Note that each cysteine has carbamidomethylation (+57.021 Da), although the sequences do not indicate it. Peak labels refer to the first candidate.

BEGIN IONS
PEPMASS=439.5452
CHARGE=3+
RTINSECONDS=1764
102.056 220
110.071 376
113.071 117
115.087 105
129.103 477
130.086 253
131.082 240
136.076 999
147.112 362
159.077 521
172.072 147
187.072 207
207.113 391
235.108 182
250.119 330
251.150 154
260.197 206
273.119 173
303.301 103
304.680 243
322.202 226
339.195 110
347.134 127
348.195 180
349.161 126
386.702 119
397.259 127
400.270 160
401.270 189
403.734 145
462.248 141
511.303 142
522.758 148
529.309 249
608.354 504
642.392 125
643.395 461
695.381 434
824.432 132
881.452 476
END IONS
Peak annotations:
m/z 147.112: y1 +K
m/z 260.197: y2 +I
m/z 397.259: y3 +H
m/z 511.303: y4 +N
m/z 608.354: y5 +P
m/z 304.680: y5++
m/z 695.381: y6 +S
m/z 348.195: y6++
m/z 824.432: y7 +E
m/z 881.452: y8 +G
m/z 522.758: y9++ +Y
m/z 159.077: b2 +TG
m/z 273.119: b3 +N
m/z 129.103: y1-H2O
m/z 130.086: y1-NH3
m/z 339.195: y6-H2O++
m/z 131.082: a2
m/z 172.072: GN internal
m/z 187.072: GE internal
m/z 251.150: HI internal
m/z 349.161: PNH internal
m/z 462.248: PNHI internal
m/z 102.056: imm(E)
m/z 110.071: imm(H)
m/z 136.076: imm(Y)
Top candidate: TGNYGESPNHIK (high, 99%)
Chemical formula: C56H85N17O20
Calculated mass: 1315.6157 Da
Cleavages seen: 10 of 11
Precursor neutral mass: 1315.614 Da
Cleavage: one end was not made by the enzyme
Stretches of unproven order: T1-G2

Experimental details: The proteins were cleaved with trypsin. Note that fragmentation was by HCD.